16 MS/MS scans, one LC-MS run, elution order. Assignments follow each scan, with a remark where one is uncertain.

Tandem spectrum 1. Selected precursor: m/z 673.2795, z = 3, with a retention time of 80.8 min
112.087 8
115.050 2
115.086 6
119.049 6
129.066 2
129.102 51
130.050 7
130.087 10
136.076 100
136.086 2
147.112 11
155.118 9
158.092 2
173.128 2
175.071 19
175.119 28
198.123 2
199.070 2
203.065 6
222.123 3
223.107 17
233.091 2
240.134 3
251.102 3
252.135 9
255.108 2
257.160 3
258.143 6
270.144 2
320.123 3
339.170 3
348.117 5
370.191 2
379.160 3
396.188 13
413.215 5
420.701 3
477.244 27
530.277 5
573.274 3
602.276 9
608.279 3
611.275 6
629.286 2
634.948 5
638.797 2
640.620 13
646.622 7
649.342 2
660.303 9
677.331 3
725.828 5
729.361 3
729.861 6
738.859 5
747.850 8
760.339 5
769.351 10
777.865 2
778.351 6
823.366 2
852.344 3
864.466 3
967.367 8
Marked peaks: 112.09 immonium R-NH3, 136.08 immonium Y, 158.09 y1-NH3, 175.07 a2, 175.12 y1, 203.07 b2, 223.11 int SY-CO, 233.09 int SY-H2O, 251.10 int SY, 252.14 y4^2+, 339.17 y6^2+, 348.12 b3-H2O, 420.70 y7^2+, 477.24 y8^2+, 573.27 y5-NH3, 640.62 precursor-H3PO4^3+, 660.30 y6-NH3, 677.33 y6, 777.87 y14-H3PO4^2+, 823.37 y7-NH3, 852.34 b8-H3PO4, 967.37 b9-H3PO4
First choice: DSYSSSRS[Phospho]DLYSSGRDR - speculative or DSYS[Phospho]SSRSDLYSSGRDR - speculative or DSYSS[Phospho]SRSDLYSSGRDR - speculative or DSYSSS[Phospho]RSDLYSSGRDR - speculative
Source protein: RNA-binding motif protein, X chromosome (RBMX, P38159)
Position in protein: 325-341

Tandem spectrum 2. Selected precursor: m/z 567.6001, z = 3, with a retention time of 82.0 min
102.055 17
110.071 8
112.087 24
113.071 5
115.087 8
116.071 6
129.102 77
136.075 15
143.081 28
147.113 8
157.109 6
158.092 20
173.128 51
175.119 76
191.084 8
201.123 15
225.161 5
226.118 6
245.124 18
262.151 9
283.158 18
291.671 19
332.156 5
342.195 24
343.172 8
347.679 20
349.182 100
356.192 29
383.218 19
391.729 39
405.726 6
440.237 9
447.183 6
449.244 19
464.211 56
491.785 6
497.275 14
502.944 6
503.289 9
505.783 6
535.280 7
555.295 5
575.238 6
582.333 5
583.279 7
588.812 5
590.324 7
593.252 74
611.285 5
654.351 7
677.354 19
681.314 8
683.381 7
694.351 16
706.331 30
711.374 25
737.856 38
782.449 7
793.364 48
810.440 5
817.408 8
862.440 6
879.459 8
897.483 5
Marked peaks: 102.06 immonium E, 112.09 immonium R-NH3, 157.11 y1-H2O, 158.09 y1-NH3, 173.13 int SL-CO, 175.12 y1, 201.12 int SL, 225.16 b2-NH3, 245.12 y2-NH3, 262.15 y2, 291.67 b5-H3PO4^2+, 332.16 y3-NH3, 349.18 y3, 356.19 b6-H3PO4^2+, 405.73 b7-H3PO4^2+, 447.18 y4-NH3, 449.24 b8-H3PO4^2+, 464.21 y4, 505.78 b9-H3PO4^2+, 575.24 y5-H2O, 582.33 b5-H3PO4, 593.25 y5, 681.31 y12-H3PO4^2+, 706.33 y6, 711.37 b6-H3PO4, 737.86 y13-H3PO4^2+, 793.36 y7, 810.44 b7-H3PO4, 897.48 b8-H3PO4
First choice: KIS[Phospho]RDEVSLEDSSR - firm
PTMs: phosphorylation on S3
Molecular formula: C65H114N21O30P
Precursor error: +0.4 ppm
Bond coverage: 7 of 13
Source protein: Stromal interaction molecule 2 (STIM2, Q9P246)
Position in protein: 624-637

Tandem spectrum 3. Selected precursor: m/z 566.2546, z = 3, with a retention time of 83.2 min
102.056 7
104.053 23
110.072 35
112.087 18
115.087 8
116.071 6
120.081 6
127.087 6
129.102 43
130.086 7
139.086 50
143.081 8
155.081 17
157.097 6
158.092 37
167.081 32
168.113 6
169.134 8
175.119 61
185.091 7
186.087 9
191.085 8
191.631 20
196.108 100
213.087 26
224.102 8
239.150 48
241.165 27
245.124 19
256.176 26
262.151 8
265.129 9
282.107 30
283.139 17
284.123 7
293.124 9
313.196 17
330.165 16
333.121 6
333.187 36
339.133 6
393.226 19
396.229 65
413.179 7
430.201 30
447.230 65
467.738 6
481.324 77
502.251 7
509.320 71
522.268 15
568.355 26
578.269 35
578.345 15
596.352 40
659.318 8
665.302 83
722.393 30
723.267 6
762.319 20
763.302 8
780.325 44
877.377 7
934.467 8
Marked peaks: 104.05 immonium M, 112.09 immonium R-NH3, 120.08 b2-NH3^2+, 127.09 int GP-CO, 155.08 int GP, 158.09 y1-NH3, 175.12 y1, 185.09 int PD-CO, 186.09 int NA, 213.09 int PD, 239.15 b2-NH3, 245.12 y2-NH3, 256.18 b2, 262.15 y2, 313.20 b3, 333.12 int SMN, 333.19 y3, 393.23 b4-NH3, 430.20 y4-NH3, 447.23 y4, 467.74 b10-H3PO4^2+, 481.32 a5, 509.32 b5, 568.36 a6, 578.27 y5, 578.35 b6-H2O, 596.35 b6, 665.30 y6, 722.39 b8-H3PO4, 762.32 y7-H2O, 763.30 y7-NH3, 780.33 y7, 877.38 y8, 934.47 b10-H3PO4
First choice: VRGPVSGS[Phospho]PDSMNASR - good
PTMs: phosphorylation on S8
Molecular formula: C64H110N23O27PS
Precursor error: +1.2 ppm
Bond coverage: 12 of 15
Source protein: Inhibitor of nuclear factor kappa-B kinase subunit beta (IKBKB, O14920)
Position in protein: 665-680

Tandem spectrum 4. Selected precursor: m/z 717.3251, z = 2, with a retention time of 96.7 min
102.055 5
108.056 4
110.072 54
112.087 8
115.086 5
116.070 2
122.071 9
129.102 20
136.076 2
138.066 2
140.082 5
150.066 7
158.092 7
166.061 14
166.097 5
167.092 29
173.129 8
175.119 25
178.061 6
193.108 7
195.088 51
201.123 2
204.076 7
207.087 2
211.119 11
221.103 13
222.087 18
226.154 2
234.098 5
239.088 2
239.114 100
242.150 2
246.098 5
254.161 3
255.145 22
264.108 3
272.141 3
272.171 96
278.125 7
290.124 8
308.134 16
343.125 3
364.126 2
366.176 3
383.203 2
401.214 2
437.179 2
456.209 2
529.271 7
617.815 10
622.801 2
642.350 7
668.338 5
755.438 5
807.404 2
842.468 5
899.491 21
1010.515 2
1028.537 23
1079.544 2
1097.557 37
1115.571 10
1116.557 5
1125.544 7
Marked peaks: 102.06 immonium E, 110.07 immonium H, 112.09 immonium R-NH3, 158.09 y1-NH3, 173.13 int SL-CO, 175.12 y1, 201.12 int SL, 211.12 a2, 221.10 b2-H2O, 239.11 b2, 242.15 int LQ, 254.16 y2-H2O, 255.15 y2-NH3, 272.17 y2, 308.13 b3-H3PO4, 383.20 y3-H2O, 401.21 y3, 437.18 b4-H3PO4, 529.27 y4, 617.82 y11-H3PO4^2+, 642.35 y5, 668.34 precursor-H3PO4^2+, 755.44 y6, 807.40 b8-H3PO4, 842.47 y7, 899.49 y8, 1010.52 y9-H2O, 1028.54 y9, 1097.56 y10-H3PO4
First choice: THS[Phospho]EGSLLQEPR - firm
PTMs: phosphorylation on S3
Molecular formula: C56H93N18O24P
Precursor error: +0.6 ppm
Bond coverage: 10 of 11
Source protein: Regulator of G-protein signaling 3 (RGS3, P49796)
Position in protein: 941-952

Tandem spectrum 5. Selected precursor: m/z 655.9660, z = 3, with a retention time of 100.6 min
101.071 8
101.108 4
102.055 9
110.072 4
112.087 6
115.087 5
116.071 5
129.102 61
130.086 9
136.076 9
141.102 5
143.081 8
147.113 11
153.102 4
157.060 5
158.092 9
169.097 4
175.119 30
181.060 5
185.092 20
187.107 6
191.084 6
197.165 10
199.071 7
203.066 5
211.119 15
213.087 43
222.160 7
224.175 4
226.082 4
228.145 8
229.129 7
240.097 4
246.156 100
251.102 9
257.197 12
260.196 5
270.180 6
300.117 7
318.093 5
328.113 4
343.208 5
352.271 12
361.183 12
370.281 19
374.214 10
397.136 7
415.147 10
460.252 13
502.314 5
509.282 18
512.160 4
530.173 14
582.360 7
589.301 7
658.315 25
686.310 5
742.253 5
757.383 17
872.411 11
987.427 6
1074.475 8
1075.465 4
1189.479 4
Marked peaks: 101.11 a1, 102.06 immonium E, 112.09 immonium R-NH3, 129.10 b2^2+, 158.09 y1-NH3, 175.12 y1, 185.09 int PD-CO, 203.07 int DS, 213.09 int PD, 228.15 y2-H2O, 229.13 y2-NH3, 246.16 y2, 257.20 b2, 300.12 int PDS, 318.09 int DSD, 328.11 int DPD, 352.27 b3-H2O, 361.18 y3, 370.28 b3, 415.15 int DPDS, 460.25 y4, 530.17 int PDSDD, 582.36 b5, 658.32 y6-H3PO4, 757.38 y7-H3PO4, 872.41 y8-H3PO4, 1074.48 y10-H3PO4
First choice: KKIPDPDSDDVS[Phospho]EVDAR - firm
PTMs: phosphorylation on S12
Molecular formula: C78H129N22O35P
Precursor error: +1.7 ppm
Bond coverage: 7 of 16
Source protein: SWI/SNF-related matrix-associated actin-dependent regulator of chromatin subfamily A member 4 (SMARCA4, P51532)
Position in protein: 688-704

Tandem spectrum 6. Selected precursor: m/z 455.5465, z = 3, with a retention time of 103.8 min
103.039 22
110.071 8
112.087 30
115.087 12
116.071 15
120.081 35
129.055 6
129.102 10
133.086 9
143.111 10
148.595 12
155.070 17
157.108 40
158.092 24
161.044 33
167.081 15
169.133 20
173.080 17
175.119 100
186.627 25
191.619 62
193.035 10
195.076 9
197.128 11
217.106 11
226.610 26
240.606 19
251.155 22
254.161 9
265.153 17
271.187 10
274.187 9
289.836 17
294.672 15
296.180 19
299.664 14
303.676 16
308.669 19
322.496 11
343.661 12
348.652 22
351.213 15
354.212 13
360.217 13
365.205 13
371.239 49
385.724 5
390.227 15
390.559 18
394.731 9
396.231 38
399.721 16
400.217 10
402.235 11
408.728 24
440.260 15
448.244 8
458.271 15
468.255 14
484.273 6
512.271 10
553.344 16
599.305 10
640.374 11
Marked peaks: 112.09 immonium R-NH3, 120.08 immonium F, 148.60 b2-NH3^2+, 157.11 b2^2+, 158.09 y1-NH3, 169.13 int PV-CO, 175.12 y1, 191.62 b3-H3PO4^2+, 197.13 int PV, 240.61 b3^2+, 265.15 b4-H3PO4^2+, 274.19 y2, 296.18 b2-NH3, 308.67 b5-H3PO4^2+, 348.65 b5-H2O^2+, 354.21 y3-NH3, 371.24 y3, 440.26 y4-H3PO4, 553.34 y5-H3PO4, 640.37 y6-H3PO4
First choice: RRS[Phospho]FSIS[Phospho]PVR - good or RRS[Phospho]FS[Phospho]ISPVR - speculative
PTMs: phosphorylation on S3 and phosphorylation on S7
Molecular formula: C52H91N19O20P2
Precursor error: +1.0 ppm
Bond coverage: 5 of 9
Source protein: Protein SON (SON, P18583)
Position in protein: 2007-2016

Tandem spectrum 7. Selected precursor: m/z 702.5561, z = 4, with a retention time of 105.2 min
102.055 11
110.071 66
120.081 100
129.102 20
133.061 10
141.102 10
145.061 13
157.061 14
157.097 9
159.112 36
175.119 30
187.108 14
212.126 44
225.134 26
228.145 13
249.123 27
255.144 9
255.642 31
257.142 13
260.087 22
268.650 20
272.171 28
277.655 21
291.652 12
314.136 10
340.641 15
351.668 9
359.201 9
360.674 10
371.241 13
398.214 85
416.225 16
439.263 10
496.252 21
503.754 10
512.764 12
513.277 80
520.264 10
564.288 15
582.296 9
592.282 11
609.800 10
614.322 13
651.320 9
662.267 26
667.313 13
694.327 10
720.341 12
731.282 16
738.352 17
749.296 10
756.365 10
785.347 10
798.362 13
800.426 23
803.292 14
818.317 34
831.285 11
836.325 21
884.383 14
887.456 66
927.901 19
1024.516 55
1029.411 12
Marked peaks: 110.07 immonium H, 120.08 immonium F, 145.06 int SG, 159.11 int SV-CO, 175.12 y1, 187.11 int SV, 228.15 b2, 257.14 y5^2+, 260.09 int SGD, 291.65 b6-H3PO4^2+, 340.64 b6^2+, 359.20 y3, 398.21 b4-H3PO4, 416.23 y4, 496.25 y5-NH3, 503.75 y10-H2O^2+, 512.76 y10^2+, 513.28 y5, 582.30 b6-H3PO4, 609.80 y12^2+, 614.32 y6, 662.27 b6-H2O, 667.31 y13^2+, 749.30 b7-H2O, 756.37 b8-H3PO4, 798.36 y15^2+, 800.43 y8, 836.33 b8-H2O, 884.38 y17^2+, 887.46 y9, 927.90 y18^2+, 1024.52 y10
First choice: RATS[Phospho]PSSSVSGDFDDGHHSVSTPGPSR - fair or RAT[Phospho]SPSSSVSGDFDDGHHSVSTPGPSR - speculative
Source protein: Protein polybromo-1 (PBRM1, Q86U86)
Position in protein: 7-33

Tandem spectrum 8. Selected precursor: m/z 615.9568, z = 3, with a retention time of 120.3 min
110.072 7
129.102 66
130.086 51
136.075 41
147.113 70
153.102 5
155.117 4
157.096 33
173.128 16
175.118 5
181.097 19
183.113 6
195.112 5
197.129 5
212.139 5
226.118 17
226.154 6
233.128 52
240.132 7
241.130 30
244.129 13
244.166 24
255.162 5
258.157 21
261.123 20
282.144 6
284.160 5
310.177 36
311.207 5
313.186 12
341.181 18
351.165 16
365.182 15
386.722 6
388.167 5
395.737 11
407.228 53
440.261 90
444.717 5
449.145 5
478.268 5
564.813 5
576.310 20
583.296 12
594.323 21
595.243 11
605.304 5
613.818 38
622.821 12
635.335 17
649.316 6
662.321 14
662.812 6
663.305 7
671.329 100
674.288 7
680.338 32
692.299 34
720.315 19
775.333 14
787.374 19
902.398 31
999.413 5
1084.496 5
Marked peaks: 129.10 y1-H2O, 130.09 y1-NH3, 136.08 immonium Y, 147.11 y1, 195.11 int PP, 233.13 int PY-CO, 241.13 b2-NH3, 258.16 b2, 261.12 int PY, 310.18 y2, 395.74 b7-H3PO4^2+, 407.23 y3, 440.26 b4-H3PO4, 583.30 precursor-H3PO4^3+, 605.30 b10^2+, 613.82 b11-H3PO4^2+, 662.81 b11^2+, 671.33 b12-H3PO4^2+, 720.32 b12^2+
First choice: TRLS[Phospho]PPRASYDDPYK - firm
PTMs: phosphorylation on S4
Molecular formula: C78H121N22O28P
Precursor error: +1.5 ppm
Bond coverage: 6 of 14
Source protein: RNA-binding protein 14 (RBM14, Q96PK6)
Position in protein: 579-593

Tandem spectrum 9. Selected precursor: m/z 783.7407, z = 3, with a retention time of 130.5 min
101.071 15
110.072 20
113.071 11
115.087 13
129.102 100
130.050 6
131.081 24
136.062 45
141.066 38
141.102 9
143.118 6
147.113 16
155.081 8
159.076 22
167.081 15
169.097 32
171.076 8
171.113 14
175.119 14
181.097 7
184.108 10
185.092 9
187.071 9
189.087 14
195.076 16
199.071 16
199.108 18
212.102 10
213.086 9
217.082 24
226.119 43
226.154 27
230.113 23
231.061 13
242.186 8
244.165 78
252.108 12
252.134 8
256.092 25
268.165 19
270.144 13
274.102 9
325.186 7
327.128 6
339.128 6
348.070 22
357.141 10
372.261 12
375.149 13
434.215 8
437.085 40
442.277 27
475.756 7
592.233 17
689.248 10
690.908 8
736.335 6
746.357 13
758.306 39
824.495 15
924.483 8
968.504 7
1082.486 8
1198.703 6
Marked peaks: 101.07 immonium Q, 129.10 y1-H2O, 131.08 a2, 141.07 b2-H2O, 147.11 y1, 159.08 b2, 226.15 y2-H2O, 244.17 y2, 252.13 int TPA-H2O, 256.09 b3-H2O, 268.17 int PAV, 270.14 int TPA, 274.10 b3, 357.14 b4-H2O, 372.26 y3, 375.15 b4, 690.91 y13-H3PO4^2+, 824.50 y16-H3PO4^2+, 1198.70 y11
First choice: GTDTQTPAVLS[Phospho]PSKTQATLKPK - fair or GTDTQTPAVLSPSKT[Phospho]QATLKPK - speculative or GTDTQTPAVLSPSKTQAT[Phospho]LKPK - speculative or GTDTQTPAVLSPS[Phospho]KTQATLKPK - speculative
Source protein: 28S rRNA (cytosine(4447)-C(5))-methyltransferase (NOP2, P46087)
Position in protein: 722-743

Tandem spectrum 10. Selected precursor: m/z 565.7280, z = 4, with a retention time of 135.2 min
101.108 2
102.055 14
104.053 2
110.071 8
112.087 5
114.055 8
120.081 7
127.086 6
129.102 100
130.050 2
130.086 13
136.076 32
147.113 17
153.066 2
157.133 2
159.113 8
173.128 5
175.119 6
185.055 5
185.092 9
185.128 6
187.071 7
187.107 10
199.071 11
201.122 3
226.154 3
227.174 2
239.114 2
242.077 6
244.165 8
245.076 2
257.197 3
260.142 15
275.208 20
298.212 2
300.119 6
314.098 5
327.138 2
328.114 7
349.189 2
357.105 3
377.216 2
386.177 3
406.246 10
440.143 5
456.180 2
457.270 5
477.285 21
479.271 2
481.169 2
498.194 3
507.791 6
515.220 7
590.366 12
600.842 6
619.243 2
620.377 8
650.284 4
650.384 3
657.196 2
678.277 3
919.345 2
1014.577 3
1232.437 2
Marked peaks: 101.11 immonium K, 102.06 immonium E, 104.05 immonium M, 112.09 immonium R-NH3, 129.10 y1-H2O, 130.09 y1-NH3, 136.08 immonium Y, 147.11 y1, 257.20 y2-H2O, 275.21 y2, 298.21 int IIA, 386.18 b3, 406.25 y3, 477.29 y4, 498.19 b4-NH3, 515.22 b4, 590.37 y5, 650.28 a5, 678.28 b5, 919.35 b8-H3PO4
First choice: NDREYDS[Phospho]GDT[Phospho]DEIIAMKK - good or NDREY[Phospho]DS[Phospho]GDTDEIIAMKK - speculative
PTMs: phosphorylation on S7 and phosphorylation on T10
Molecular formula: C86H140N24O41P2S
Precursor error: +1.1 ppm
Bond coverage: 8 of 17
Source protein: Nucleolar protein 8 (NOL8, Q76FK4)
Position in protein: 372-389

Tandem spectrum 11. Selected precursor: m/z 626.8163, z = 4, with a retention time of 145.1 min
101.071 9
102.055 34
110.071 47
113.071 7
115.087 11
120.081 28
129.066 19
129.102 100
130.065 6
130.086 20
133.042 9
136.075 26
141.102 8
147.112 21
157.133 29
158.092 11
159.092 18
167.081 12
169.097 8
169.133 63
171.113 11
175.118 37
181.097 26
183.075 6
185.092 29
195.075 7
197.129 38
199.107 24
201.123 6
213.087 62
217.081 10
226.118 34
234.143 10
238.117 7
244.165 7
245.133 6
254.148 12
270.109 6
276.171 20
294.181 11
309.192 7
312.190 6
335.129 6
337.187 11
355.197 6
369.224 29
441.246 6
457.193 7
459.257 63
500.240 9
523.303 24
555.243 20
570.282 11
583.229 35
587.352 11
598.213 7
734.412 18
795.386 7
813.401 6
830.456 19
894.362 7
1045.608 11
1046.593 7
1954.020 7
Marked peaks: 101.07 immonium Q, 120.08 immonium F, 129.10 y1-H2O, 130.09 y1-NH3, 133.04 immonium C(cam), 147.11 y1, 157.13 a2, 234.14 y2, 254.15 int PVG, 294.18 y5^2+, 312.19 int PTI, 355.20 int PVGT, 441.25 y4-H2O, 459.26 y4, 523.30 y9^2+, 570.28 b5-H3PO4, 587.35 y5, 734.41 y6, 795.39 b7-H3PO4, 1045.61 y9
First choice: IAC[Carbamidomethyl]RS[Phospho]PQPDPVGTPTIFKPQSK - tentative or IAC[Carbamidomethyl]RSPQPDPVGT[Phospho]PTIFKPQSK - tentative
Source protein: Proliferation marker protein Ki-67 (MKI67, P46013)
Position in protein: 2219-2240

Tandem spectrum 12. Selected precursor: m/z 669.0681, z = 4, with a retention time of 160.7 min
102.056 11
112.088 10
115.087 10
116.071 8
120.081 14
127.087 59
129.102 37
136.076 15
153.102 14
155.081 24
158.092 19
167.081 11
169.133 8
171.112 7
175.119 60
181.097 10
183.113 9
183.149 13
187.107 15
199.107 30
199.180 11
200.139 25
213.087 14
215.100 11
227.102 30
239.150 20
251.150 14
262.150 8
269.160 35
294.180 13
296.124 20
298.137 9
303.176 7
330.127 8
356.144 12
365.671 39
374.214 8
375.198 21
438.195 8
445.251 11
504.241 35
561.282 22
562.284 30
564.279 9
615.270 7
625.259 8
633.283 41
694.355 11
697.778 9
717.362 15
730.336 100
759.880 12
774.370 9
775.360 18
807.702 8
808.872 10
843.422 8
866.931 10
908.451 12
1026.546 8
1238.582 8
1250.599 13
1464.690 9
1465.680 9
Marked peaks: 102.06 immonium E, 112.09 immonium R-NH3, 158.09 y1-NH3, 175.12 y1, 183.11 b2-NH3, 200.14 b2, 269.16 b3-H3PO4, 298.14 int PEA, 330.13 int DVD, 356.14 int PEE, 365.67 y6^2+, 375.20 y3, 504.24 y4, 615.27 y5-H2O, 633.28 y5, 694.36 int PRDPID, 730.34 y6, 759.88 b15-H3PO4^2+, 808.87 b15^2+, 843.42 y7, 866.93 b17-H3PO4^2+
First choice: KAS[Phospho]PEAASTPRDPIDVDLPEEAER - fair

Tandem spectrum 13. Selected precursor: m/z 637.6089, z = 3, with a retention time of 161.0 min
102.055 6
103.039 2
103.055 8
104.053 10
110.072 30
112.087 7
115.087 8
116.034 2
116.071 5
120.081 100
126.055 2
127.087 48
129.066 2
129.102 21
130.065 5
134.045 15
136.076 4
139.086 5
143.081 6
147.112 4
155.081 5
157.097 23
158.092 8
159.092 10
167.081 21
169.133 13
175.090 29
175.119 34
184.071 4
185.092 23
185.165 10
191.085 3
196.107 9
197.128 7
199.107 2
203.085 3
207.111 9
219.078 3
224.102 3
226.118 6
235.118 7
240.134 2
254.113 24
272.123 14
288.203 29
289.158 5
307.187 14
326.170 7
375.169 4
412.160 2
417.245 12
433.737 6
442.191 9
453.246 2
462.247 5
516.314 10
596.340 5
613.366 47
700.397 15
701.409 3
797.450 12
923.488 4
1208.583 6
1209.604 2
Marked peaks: 102.06 immonium E, 104.05 immonium M, 112.09 immonium R-NH3, 158.09 y1-NH3, 175.09 a2, 175.12 y1, 203.09 b2, 254.11 int PSS-H2O, 272.12 int PSS, 288.20 y2, 307.19 y5^2+, 326.17 int PVE, 417.25 y3, 433.74 y8-H3PO4^2+, 462.25 y9-H3PO4^2+, 516.31 y4, 596.34 y5-NH3, 613.37 y5, 700.40 y6, 797.45 y7, 923.49 y9-H3PO4
First choice: AMPSSMGGGGGGS[Phospho]PSPVELR - firm
PTMs: phosphorylation on S13
Molecular formula: C74H124N23O30PS2
Precursor error: -0.8 ppm
Bond coverage: 8 of 19
Source protein: Histone deacetylase 5 (HDAC5, Q9UQL6)
Position in protein: 41-60

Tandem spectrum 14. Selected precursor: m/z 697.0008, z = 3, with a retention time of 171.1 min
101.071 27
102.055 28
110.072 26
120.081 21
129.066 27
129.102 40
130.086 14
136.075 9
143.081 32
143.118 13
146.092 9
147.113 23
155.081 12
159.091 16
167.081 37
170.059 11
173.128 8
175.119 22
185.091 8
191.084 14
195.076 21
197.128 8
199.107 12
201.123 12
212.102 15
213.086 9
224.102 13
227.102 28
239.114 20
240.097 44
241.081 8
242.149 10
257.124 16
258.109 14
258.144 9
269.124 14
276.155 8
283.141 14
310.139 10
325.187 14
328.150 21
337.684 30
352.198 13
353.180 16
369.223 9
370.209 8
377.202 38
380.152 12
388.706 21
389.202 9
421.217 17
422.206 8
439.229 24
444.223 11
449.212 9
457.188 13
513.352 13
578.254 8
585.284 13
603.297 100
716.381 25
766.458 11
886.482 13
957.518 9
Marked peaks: 101.07 a1, 102.06 immonium E, 129.10 y1-H2O, 130.09 y1-NH3, 147.11 y1, 239.11 b2-H2O, 240.10 b2-NH3, 242.15 int AGI, 257.12 b2, 258.11 int EAG, 258.14 y2-H2O, 276.16 y2, 283.14 int PGQ, 310.14 int PET-H2O, 328.15 int PET, 352.20 b3-H2O, 353.18 b3-NH3, 370.21 b3, 377.20 y3, 439.23 b4-H3PO4, 585.28 y5-H2O, 603.30 y5, 716.38 y6, 886.48 y8, 957.52 y9
First choice: QQLS[Phospho]PSPGQEAGILPETEK - tentative or QQLSPS[Phospho]PGQEAGILPETEK - tentative
Source protein: Cytoplasmic polyadenylation element-binding protein 4 (CPEB4, Q17RY0)
Position in protein: 94-112

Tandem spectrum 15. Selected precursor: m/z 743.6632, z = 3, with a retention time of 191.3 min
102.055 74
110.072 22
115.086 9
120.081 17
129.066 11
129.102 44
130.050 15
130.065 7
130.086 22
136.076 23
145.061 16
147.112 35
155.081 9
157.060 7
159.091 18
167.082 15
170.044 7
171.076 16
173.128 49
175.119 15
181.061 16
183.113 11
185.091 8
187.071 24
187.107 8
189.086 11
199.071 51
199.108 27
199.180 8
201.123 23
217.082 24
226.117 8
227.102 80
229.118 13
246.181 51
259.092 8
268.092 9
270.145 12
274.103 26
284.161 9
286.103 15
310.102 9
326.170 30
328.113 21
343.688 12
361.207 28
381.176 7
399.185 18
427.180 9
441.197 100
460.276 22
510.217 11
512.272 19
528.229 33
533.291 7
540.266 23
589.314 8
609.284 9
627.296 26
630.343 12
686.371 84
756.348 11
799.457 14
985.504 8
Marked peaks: 102.06 immonium E, 129.10 y1-H2O, 130.09 y1-NH3, 147.11 y1, 173.13 a2, 183.11 b2-H2O, 201.12 b2, 246.18 y2, 270.15 b3-H3PO4, 274.10 int ESG, 326.17 int PEV, 343.69 y6^2+, 361.21 y3, 399.19 b4-H3PO4, 441.20 int PEVD, 460.28 y4, 528.23 b5-H3PO4, 540.27 int PEVDV, 589.31 y5, 627.30 b6-H3PO4, 686.37 y6, 799.46 y7
First choice: SLS[Phospho]EEVESSESGELPEVDVK - tentative or SLSEEVESSES[Phospho]GELPEVDVK - speculative or S[Phospho]LSEEVESSESGELPEVDVK - speculative or SLSEEVESS[Phospho]ESGELPEVDVK - speculative
Source protein: A-kinase anchor protein 11 (AKAP11, Q9UKA4)
Position in protein: 1169-1188

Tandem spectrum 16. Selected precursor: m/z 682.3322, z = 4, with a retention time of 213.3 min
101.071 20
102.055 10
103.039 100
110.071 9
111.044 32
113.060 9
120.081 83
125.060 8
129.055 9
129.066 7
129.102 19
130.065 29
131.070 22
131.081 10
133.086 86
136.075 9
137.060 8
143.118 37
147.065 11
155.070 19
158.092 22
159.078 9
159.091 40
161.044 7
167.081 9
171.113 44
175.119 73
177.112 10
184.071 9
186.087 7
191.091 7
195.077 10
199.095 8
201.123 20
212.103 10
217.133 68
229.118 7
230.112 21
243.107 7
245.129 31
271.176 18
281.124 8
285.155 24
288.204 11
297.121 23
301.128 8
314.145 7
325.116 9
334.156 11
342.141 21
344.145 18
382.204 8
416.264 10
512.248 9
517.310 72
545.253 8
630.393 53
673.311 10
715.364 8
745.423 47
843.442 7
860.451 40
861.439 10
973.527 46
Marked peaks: 101.07 immonium Q, 120.08 immonium F, 131.08 int AS-CO, 143.12 a2, 158.09 y1-NH3, 159.08 int AS, 159.09 immonium W, 171.11 b2, 175.12 y1, 186.09 int AN, 201.12 int LD-CO, 212.10 int NP, 217.13 int PF-CO, 229.12 int LD, 230.11 int TQ, 243.11 int NQ, 245.13 int PF, 271.18 y2-NH3, 285.16 b3, 288.20 y2, 301.13 int WN, 334.16 int FW, 344.15 int LDD, 382.20 b4, 416.26 y3, 512.25 b5-NH3, 517.31 y4, 545.25 int NPFW, 630.39 y5, 673.31 int PFWNQ, 715.36 b6, 745.42 y6, 860.45 y7, 973.53 y8
First choice: VANPFWNQLS[Phospho]ASNPFLDDITQLR - tentative or VANPFWNQLSAS[Phospho]NPFLDDITQLR - tentative
Source protein: Metastasis-associated in colon cancer protein 1 (MACC1, Q6ZN28)
Position in protein: 63-85

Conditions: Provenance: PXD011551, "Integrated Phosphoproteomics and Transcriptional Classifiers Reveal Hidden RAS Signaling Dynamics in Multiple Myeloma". Sample organism: Homo sapiens. Experimental condition: health: multiple myeloma; strain: MM.1S; extract: phosphopeptide enrichment (Fe3+-IMAC). Enzymatic digestion was performed using trypsin. Tandem mass spectra were obtained on Q Exactive Plus by means of HCD fragmentation.